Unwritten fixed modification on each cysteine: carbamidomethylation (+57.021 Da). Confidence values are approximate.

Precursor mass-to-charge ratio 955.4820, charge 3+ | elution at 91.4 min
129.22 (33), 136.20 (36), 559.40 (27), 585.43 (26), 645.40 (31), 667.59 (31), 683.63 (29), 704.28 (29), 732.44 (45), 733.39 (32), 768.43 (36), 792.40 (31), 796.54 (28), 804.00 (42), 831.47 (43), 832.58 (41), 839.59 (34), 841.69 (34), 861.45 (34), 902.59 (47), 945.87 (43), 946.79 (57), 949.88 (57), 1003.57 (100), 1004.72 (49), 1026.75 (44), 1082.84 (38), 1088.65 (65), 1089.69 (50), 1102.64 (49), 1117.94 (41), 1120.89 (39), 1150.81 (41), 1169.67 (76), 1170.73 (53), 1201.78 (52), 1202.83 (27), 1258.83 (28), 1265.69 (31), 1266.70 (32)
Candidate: KTLLGAEEFVLGPDEYVTAVSGYYDK [90%]
Modified residues: none; Elemental formula: C132H198N28O43; Theoretical neutral mass: 2863.4168 Da; Explained intensity: 47%; Backbone bonds with an ion: 10 of 25; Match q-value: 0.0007
Fragment annotation:
129.22 33 y1-H2O
136.20 36 immonium Y
559.40 27 ?
585.43 26 ?
645.40 31 y5
667.59 31 ?
683.63 29 ?
704.28 29 ?
732.44 45 y6
733.39 32 ?
768.43 36 ?
792.40 31 ?
796.54 28 ?
804.00 42 y14²⁺
831.47 43 y7
832.58 41 ?
839.59 34 ?
841.69 34 ?
861.45 34 ?
902.59 47 y8
945.87 43 ?
946.79 57 ?
949.88 57 precursor-H2O³⁺
1003.57 100 y9
1004.72 49 y9+i
1026.75 44 ?
1082.84 38 ?
1088.65 65 b10
1089.69 50 b10+i
1102.64 49 y10
1117.94 41 ?
1120.89 39 ?
1150.81 41 ?
1169.67 76 ?
1170.73 53 ?
1201.78 52 b11
1202.83 27 b11+i
1258.83 28 b12
1265.69 31 y11
1266.70 32 ?

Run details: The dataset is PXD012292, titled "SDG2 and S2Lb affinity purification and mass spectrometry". Sample origin: Arabidopsis thaliana. Conditions of this sample: material: seedlings; time: 10 days old. Proteins were subjected to digestion with trypsin. MS instrument: Orbitrap Fusion. Fragment m/z values are accurate only to about 0.5.